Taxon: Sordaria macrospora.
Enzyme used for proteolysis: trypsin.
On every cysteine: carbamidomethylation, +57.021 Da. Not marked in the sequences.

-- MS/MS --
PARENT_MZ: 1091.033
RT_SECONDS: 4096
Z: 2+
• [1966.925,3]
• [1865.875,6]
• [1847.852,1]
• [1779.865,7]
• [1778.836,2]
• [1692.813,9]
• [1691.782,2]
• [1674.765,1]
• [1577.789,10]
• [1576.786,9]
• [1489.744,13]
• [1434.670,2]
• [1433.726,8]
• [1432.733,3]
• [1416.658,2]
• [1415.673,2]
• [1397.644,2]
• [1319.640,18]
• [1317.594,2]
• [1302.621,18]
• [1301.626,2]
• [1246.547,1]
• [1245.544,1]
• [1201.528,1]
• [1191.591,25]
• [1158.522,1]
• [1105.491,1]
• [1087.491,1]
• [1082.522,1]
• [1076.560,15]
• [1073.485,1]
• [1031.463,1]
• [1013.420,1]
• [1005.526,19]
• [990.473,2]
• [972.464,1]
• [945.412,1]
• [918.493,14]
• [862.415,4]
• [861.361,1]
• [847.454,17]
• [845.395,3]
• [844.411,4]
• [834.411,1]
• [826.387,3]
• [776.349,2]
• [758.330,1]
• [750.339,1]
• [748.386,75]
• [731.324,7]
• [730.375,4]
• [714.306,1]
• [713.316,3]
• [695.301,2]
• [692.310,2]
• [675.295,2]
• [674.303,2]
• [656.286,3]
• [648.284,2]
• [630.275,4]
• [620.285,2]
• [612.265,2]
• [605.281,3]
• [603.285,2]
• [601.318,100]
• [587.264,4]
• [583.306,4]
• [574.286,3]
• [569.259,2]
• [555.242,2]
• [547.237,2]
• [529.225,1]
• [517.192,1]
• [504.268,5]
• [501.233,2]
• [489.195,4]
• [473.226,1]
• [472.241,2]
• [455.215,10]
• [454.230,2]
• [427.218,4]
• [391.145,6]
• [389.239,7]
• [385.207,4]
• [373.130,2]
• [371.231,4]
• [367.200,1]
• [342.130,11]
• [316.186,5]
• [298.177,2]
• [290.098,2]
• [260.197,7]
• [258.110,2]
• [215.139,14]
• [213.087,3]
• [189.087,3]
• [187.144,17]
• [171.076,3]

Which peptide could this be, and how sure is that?
TLTSSDSGLQDASAVFPDELK - 99%

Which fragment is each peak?
171.076: internal-TS-H2O, 187.144: a2, 189.087: internal-TS, 213.087: internal-PD, 215.139: b2, 260.197: y2, 290.098: internal-SSD, 298.177: b3-H2O, 316.186: b3, 342.130: internal-PDE, 371.231: y3-H2O, 385.207: b4-H2O, 389.239: y3, 391.145: internal-TSSD, 455.215: internal-PDEL, 472.241: b5-H2O, 489.195: internal-FPDE, 504.268: y4, 583.306: y5-H2O, 587.264: b6-H2O, 601.318: y5, 605.281: b6, 674.303: b7-H2O, 692.310: b7, 730.375: y6-H2O, 731.324: b8-H2O, 748.386: y6, 844.411: b9-H2O, 847.454: y7, 862.415: b9, 918.493: y8, 972.464: b10-H2O, 990.473: b10, 1005.526: y9, 1076.560: y10, 1082.522: prec-NH3(2+), 1087.491: b11-H2O, 1105.491: b11, 1158.522: b12-H2O, 1191.591: y11, 1246.547: b13-NH3, 1301.626: y12-H2O, 1302.621: y12-NH3, 1319.640: y12, 1415.673: b15-H2O, 1416.658: b15-NH3, 1432.733: y13, 1489.744: y14, 1576.786: y15, 1577.789: y15+i, 1778.836: y17, 1847.852: y18-H2O, 1865.875: y18, 1966.925: y19

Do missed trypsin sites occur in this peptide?
None were missed.